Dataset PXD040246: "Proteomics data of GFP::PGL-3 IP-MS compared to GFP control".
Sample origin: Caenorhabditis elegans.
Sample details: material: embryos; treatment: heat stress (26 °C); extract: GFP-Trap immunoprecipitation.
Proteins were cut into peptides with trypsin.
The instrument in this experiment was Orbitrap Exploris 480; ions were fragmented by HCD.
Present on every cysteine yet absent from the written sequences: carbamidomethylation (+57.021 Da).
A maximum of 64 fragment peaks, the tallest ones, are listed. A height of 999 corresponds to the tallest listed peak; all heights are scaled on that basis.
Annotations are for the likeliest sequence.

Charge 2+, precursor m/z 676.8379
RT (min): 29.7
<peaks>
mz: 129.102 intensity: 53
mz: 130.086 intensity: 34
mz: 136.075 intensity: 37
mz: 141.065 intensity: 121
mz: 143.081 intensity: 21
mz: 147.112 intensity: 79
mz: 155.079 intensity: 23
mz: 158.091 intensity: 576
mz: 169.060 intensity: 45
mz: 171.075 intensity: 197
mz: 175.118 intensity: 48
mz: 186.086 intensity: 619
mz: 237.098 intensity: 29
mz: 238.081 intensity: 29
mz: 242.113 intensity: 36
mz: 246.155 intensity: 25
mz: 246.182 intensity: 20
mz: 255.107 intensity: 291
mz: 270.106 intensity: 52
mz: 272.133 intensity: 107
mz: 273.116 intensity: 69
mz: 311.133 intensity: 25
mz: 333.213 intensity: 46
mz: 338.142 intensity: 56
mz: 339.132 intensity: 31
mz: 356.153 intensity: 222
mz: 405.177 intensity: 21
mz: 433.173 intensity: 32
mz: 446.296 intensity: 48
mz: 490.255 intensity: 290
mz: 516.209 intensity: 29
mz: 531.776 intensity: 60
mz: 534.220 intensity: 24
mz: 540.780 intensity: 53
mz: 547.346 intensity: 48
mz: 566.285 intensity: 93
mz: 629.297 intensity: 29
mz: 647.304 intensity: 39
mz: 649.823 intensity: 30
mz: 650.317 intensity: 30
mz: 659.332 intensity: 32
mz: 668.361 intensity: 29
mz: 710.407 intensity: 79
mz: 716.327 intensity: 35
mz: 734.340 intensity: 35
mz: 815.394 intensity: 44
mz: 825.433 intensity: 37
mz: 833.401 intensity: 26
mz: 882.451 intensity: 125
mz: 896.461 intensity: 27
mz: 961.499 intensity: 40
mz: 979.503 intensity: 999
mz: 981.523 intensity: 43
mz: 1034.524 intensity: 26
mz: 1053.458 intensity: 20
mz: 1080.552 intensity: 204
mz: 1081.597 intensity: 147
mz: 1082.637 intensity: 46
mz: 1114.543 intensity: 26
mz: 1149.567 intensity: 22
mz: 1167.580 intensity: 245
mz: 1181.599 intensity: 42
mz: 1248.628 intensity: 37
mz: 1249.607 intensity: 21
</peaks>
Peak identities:
129.102	y1-H2O
130.086	y1-NH3
136.075	Imm-Y
147.112	y1
155.079	internal PG
158.091	a2
169.060	b2-NH3
186.086	b2
246.182	y2
255.107	b3-H2O
270.106	internal PGD
273.116	b3
333.213	y3
356.153	b4-H2O
433.173	internal PGDY
446.296	y4
490.255	y9++
531.776	y10-H2O++
534.220	internal PGDYT
540.780	y10++
547.346	y5
647.304	internal PGDYTL
710.407	y6
825.433	y7
882.451	y8
961.499	y9-H2O
979.503	y9
1080.552	y10
1149.567	y11-H2O
1167.580	y11
Proposed peptides:
1. NASTPGDYTLSVK 99%
Mods: none | Mass error: -0.5 ppm | Backbone bonds with an ion: 11 of 12 | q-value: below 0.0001 | Source protein: Phosphoinositide 3-kinase adapter subunit (aap-1, G5EDP9) | Residues: 46-58 | Organism: Caenorhabditis elegans | Measured neutral mass: 1351.661 Da | Order not shown by the fragments: N1-A2